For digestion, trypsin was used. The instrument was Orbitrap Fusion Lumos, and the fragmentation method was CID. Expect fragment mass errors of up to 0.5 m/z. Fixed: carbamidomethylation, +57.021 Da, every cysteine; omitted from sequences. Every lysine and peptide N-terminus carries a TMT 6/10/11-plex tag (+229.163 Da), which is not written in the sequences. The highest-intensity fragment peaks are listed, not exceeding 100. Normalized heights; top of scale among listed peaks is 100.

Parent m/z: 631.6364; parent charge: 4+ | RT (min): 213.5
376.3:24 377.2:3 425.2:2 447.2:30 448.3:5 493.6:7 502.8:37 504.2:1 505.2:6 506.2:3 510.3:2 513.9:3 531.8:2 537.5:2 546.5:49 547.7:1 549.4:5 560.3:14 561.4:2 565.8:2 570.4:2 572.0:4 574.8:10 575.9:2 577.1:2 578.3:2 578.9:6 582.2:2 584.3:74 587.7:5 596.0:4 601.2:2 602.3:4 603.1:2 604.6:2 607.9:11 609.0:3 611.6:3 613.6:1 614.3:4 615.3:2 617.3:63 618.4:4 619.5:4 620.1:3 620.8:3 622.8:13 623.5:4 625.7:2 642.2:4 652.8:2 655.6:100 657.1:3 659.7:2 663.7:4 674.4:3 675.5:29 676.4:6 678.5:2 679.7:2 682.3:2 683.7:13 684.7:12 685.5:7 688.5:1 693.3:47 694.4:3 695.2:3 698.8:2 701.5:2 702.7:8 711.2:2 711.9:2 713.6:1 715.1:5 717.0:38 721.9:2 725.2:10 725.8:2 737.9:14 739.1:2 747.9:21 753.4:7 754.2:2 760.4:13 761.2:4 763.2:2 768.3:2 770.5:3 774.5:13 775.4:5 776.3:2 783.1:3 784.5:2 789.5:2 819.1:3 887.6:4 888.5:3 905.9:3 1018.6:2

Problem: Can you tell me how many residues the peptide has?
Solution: Its length is 16 residues.

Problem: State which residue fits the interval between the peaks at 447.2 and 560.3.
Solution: The match is leucine or isoleucine (L/I): gap 113.1, residue mass 113.1.

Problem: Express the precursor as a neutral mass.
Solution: In daltons, 2522.516, from (m/z − 1.00728) × 4.

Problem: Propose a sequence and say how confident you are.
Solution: NLVNKEVLHMLVDLAK
Chance of being right: 99%

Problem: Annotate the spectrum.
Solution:
- 655.6: b13+++
- 584.3: b11+++
- 617.3: b12+++
- 546.5: b10+++
- 693.3: b14+++
- 717.0: b15+++
- 502.8: b9+++
- 447.2: y2+
- 675.5: y4+
- 376.3: y1+
- 560.3: y3+
- 774.5: y5+
- 676.4: y4+ isotope
- 775.4: y5+ isotope
- 448.3: y2+ isotope
- 887.6: y6+
- 377.2: y1+ isotope
- 888.5: y6+ isotope
- 561.4: y3+ isotope

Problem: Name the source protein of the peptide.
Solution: Glucose-6-phosphate isomerase (Gpi, Q6P6V0), residues 58 to 73.